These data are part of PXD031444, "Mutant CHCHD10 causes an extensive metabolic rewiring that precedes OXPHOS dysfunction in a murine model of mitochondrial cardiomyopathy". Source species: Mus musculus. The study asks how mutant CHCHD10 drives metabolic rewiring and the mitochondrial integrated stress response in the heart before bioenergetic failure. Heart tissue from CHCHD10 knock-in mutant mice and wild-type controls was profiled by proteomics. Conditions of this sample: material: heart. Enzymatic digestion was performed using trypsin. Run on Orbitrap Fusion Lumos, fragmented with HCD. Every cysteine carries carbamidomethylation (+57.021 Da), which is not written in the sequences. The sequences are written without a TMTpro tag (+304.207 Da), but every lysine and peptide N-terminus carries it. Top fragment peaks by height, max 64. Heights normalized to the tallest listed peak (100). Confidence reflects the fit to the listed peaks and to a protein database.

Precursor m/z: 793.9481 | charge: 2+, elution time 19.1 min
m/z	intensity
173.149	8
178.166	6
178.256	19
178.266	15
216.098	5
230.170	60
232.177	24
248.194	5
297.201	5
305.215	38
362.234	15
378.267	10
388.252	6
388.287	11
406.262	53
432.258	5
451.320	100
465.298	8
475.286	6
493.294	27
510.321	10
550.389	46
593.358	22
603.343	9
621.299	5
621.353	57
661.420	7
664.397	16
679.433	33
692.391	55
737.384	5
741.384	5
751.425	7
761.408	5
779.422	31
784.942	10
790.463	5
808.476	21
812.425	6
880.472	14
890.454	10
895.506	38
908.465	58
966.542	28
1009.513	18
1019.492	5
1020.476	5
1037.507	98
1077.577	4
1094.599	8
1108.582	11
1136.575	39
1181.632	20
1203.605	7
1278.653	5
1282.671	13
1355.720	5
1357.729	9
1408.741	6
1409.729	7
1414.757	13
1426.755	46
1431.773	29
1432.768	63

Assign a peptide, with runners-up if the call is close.
TSQASEEVK, probability 99%

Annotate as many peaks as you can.
451.320 -> y1 +K, 550.389 -> y2 +V, 679.433 -> y3 +E, 808.476 -> y4 +E, 895.506 -> y5 +S, 966.542 -> y6 +A, 1094.599 -> y7 +Q, 1181.632 -> y8 +S, 406.262 -> b1 +T, 493.294 -> b2 +S, 621.353 -> b3 +Q, 692.391 -> b4 +A, 779.422 -> b5 +S, 908.465 -> b6 +E, 1037.507 -> b7 +E, 1136.575 -> b8 +V, 661.420 -> y3-H2O, 790.463 -> y4-H2O, 1077.577 -> y7-NH3, 475.286 -> b2-H2O, 603.343 -> b3-H2O, 761.408 -> b5-H2O, 890.454 -> b6-H2O, 1019.492 -> b7-H2O, 1020.476 -> b7-NH3, 378.267 -> a1, 465.298 -> a2, 593.358 -> a3, 664.397 -> a4, 751.425 -> a5, 880.472 -> a6, 1009.513 -> a7, 1108.582 -> a8, 784.942 -> precursor-H2O 2+, 216.098 -> int. SQ, 305.215 -> tag ion

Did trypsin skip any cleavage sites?
Zero.

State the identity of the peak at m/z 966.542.
At m/z 966.542: y6, corresponding to the last 6 residues (ASEEVK), charge 1+.

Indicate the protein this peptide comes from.
Titin (Ttn, A2ASS6), residues 34817 to 34825.

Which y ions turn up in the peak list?
y1, y2, y3, y4, y5, y6, y7 and y8.